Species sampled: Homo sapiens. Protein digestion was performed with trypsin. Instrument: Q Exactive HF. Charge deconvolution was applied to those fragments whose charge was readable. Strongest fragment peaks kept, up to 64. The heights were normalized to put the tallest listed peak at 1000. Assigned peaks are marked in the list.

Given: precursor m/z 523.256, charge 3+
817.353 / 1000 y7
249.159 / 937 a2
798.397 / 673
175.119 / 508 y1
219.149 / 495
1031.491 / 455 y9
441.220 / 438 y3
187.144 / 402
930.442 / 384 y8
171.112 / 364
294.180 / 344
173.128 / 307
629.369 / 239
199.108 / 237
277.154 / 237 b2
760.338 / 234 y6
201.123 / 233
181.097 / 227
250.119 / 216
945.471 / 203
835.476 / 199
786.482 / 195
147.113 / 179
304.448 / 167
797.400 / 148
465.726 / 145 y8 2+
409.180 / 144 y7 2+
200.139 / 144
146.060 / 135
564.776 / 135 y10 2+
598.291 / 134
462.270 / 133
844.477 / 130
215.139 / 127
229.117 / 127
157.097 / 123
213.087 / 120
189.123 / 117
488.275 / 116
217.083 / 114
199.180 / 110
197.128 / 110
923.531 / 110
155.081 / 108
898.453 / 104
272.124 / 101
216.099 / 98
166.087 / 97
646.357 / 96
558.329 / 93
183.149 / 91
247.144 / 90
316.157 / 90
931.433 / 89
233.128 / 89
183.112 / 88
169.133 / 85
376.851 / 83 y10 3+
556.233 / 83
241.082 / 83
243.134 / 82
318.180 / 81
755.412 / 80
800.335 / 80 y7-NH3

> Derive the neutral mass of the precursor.
The calculation (m/z − 1.00728) × 3 returns 1566.746 Da.

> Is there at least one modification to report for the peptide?
None.

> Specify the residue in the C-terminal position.
Arginine, symbol R.

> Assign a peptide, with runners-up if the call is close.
{"YIYPTIGGFDHER": "99%"}